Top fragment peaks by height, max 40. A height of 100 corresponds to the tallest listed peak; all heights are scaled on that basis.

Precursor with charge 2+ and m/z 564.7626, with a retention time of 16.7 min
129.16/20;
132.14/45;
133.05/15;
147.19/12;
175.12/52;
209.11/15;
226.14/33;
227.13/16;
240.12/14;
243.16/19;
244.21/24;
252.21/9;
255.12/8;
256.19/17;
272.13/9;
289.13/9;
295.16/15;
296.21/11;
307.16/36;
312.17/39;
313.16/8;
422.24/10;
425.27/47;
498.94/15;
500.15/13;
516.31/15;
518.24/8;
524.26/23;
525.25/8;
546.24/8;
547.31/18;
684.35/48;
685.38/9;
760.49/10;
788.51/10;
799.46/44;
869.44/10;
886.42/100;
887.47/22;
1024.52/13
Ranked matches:
1. NQSDC[Carbamidomethyl]VLHR (99%)
Modifications: carbamidomethylation on C5 | Intensity explained: 56% | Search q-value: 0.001 | Protein's organism: Homo sapiens | Measured neutral mass: 1127.511 Da | Stretches of unproven order: N1-Q2
Peak annotations: y1 at 175.12; b2-17 at 226.14; b2 at 243.16; y2-17 at 295.16; y2 at 312.17; y3 at 425.27; y8-18(2+) at 498.94; y4 at 524.26; y4 M+1 at 525.25; y5 at 684.35; y5 M+1 at 685.38; y6 at 799.46; y7-17 at 869.44; y7 at 886.42; y7 M+1 at 887.47

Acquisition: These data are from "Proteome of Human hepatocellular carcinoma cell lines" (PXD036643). Taxonomy: Homo sapiens. Proteomic profiling of nine commonly used hepatocellular carcinoma cell lines, with each cell line's digest fractionated by high-pH reversed-phase chromatography into six fractions and analysed by data-dependent LC-MS/MS. The aim is a proteome overview of the cell lines and a spectral library for DIA quantification. The runs here are the six fractions of one replicate of the HCCLM3 cell line. Sample conditions: run type: fraction series; strain: HCCLM3; material: cultured cells; health: hepatocellular carcinoma; medium: DMEM with 10% fetal bovine serum; extract: whole-cell lysate tryptic peptides, high-pH reversed-phase fractionated; fraction: 1. The protease here was trypsin. Fragmentation was carried out by HCD, with Q Exactive HF as the instrument. Fragments were measured at unit resolution, so match them within 0.5 m/z.